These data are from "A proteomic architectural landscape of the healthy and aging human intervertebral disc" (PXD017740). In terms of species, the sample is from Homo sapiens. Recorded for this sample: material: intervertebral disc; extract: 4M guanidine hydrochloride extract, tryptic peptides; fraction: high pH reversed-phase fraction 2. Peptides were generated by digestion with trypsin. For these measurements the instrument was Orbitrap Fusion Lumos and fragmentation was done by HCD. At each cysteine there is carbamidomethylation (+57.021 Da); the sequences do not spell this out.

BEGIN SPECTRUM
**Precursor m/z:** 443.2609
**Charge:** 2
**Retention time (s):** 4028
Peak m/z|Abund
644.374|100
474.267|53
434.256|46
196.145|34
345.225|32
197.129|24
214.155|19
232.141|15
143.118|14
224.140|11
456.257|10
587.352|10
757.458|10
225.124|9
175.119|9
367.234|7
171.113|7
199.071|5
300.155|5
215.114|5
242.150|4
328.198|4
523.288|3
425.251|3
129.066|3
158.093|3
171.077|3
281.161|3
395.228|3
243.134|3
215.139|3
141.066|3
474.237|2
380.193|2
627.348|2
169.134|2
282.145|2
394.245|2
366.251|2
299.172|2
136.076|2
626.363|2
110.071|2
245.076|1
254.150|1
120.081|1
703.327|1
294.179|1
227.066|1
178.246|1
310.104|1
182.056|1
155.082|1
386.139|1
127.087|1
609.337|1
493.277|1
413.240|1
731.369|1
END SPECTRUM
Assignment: QLGLELGR 0.80; alternatively QIGLELGR 0.20
The sequence fits with Ile and with Leu.
Neutral mass: 884.507 Da
Fragment assignments (first sequence): y1 +R = 175.119, y2 +G = 232.141, y3 +L = 345.225, y4 +E = 474.267, y5 +L = 587.352, y5(2+) = 294.179, y6 +G = 644.374, y7 +L = 757.458, b2 +QL = 242.150, b3 +G = 299.172, y1-NH3 = 158.093, y2-NH3 = 215.114, y3-NH3 = 328.198, y4-H2O = 456.257, y6-H2O = 626.363, y6-NH3 = 627.348, b2-H2O = 224.140, b2-NH3 = 225.124, b3-H2O = 281.161, b3-NH3 = 282.145, b4-H2O = 394.245, b4-NH3 = 395.228, b5-H2O = 523.288, a2 = 214.155, precursor-H2O(2+) = 434.256, int(LG-CO) = 143.118, int(LG) = 171.113, int(LE-CO) = 215.139, int(LE) = 243.134, int(GLE) = 300.155, int(LGLE) = 413.240